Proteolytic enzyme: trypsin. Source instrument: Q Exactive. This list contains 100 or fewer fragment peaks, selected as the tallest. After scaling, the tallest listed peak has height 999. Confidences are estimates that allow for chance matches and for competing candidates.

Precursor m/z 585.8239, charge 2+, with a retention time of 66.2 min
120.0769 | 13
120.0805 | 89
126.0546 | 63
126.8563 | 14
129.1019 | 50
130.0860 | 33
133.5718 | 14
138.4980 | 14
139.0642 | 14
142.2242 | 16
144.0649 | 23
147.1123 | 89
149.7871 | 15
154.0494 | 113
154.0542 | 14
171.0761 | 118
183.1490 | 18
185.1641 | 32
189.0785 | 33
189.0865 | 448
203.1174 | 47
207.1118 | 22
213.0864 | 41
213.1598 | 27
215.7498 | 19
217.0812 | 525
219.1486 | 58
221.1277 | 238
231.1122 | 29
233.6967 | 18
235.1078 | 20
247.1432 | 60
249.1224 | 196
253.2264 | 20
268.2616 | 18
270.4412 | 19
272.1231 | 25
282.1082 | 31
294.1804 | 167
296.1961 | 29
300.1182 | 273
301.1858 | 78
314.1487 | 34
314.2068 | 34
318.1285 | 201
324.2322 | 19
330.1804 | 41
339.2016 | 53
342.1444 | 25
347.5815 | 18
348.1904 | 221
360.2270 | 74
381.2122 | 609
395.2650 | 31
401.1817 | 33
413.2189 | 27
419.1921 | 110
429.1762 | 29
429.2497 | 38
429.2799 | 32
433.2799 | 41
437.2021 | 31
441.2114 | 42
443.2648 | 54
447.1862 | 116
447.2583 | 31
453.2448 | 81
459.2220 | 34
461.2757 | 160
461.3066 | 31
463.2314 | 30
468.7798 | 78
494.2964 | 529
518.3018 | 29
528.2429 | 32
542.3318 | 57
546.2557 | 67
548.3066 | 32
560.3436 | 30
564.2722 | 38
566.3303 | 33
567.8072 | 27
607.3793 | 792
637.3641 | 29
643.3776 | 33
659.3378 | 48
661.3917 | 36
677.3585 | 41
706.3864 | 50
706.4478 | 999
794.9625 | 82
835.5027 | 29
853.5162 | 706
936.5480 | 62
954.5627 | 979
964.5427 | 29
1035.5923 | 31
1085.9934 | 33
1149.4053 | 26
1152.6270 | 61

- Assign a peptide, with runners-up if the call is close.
  SETFVIISFK
Assignment confidence: 99%

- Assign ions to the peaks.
  immonium F	120.0805
y1-H2O	129.1019
y1-NH3	130.0860
y1	147.1123
internal VI-CO	185.1641
a2	189.0865
internal SF-CO	207.1118
internal VI	213.1598
b2	217.0812
internal FV-CO	219.1486
internal TF-CO	221.1277
internal TF-H2O	231.1122
internal SF	235.1078
internal FV	247.1432
internal TF	249.1224
y2	294.1804
internal IIS-H2O	296.1961
b3-H2O	300.1182
internal IIS	314.2068
b3	318.1285
internal TFV-H2O	330.1804
internal TFV	348.1904
internal FVI	360.2270
y3	381.2122
b4-H2O	447.1862
internal TFVI	461.2757
y8-H2O(2+)	468.7798
y4	494.2964
b5-H2O	546.2557
y5	607.3793
b6-H2O	659.3378
y6	706.4478
y7-H2O	835.5027
y7	853.5162
y8-H2O	936.5480
y8	954.5627

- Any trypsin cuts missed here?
  No.

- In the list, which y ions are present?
  y1, y2, y3, y4, y5, y6, y7 and y8.

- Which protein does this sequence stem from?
  Phosphoenolpyruvate carboxykinase (ATP) (pckA, P0C1S4), residues 175 to 184; it is shared, with other genes numbering 2.